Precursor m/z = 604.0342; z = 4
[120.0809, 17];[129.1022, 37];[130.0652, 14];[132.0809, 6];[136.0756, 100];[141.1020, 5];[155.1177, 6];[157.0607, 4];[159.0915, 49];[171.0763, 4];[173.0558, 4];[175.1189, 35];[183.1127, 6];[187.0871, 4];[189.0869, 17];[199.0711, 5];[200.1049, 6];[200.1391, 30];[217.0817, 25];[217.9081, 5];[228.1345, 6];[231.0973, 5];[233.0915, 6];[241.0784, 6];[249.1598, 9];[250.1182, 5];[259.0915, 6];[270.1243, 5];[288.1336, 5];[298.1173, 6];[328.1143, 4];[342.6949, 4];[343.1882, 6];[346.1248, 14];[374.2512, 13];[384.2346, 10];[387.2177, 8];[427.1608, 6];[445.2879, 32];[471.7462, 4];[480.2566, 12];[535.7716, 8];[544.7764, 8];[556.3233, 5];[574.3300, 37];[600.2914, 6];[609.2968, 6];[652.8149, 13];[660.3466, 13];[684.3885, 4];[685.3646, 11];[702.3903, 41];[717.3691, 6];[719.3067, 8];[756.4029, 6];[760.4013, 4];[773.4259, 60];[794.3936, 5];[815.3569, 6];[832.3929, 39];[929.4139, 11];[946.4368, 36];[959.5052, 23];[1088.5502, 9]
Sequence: NIRFEGDNYSEEWAQEAAKR
How sure: 99%
Next best: none close
Modifications: none
Elemental formula: C104H153N31O36
Monoisotopic mass: 2412.1095 Da
Mass error: -0.7 ppm
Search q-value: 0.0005
Residues the ladder does not order: N1-I2, F4-E5, A18-K19
What each peak is: Imm-F at 120.0809 | Imm-Y at 136.0756 | Imm-W at 159.0915 | int(GD) at 173.0558 | y1 at 175.1189 | int(SE-CO) at 189.0869 | int(SE-H2O) at 199.0711 | int(AQ) at 200.1049 | a2 at 200.1391 | int(SE) at 217.0817 | b2 at 228.1345 | int(EE-CO) at 231.0973 | int(EE) at 259.0915 | int(SEE-H2O) at 328.1143 | y6-H2O++ at 342.6949 | y6-NH3++ at 343.1882 | int(SEE) at 346.1248 | y3 at 374.2512 | b3 at 384.2346 | y7++ at 387.2177 | y4 at 445.2879 | y8-NH3++ at 471.7462 | y8++ at 480.2566 | y9-H2O++ at 535.7716 | y9++ at 544.7764 | y5-H2O at 556.3233 | y5 at 574.3300 | y10-H2O++ at 600.2914 | y10++ at 609.2968 | y11++ at 652.8149 | b5 at 660.3466 | y6-NH3 at 685.3646 | y6 at 702.3903 | b6 at 717.3691 | y7-NH3 at 756.4029 | y7 at 773.4259 | b7 at 832.3929 | b8-NH3 at 929.4139 | b8 at 946.4368 | y8 at 959.5052 | y9 at 1088.5502

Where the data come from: Enzyme: trypsin. MS/MS on Q Exactive, fragmentation by HCD.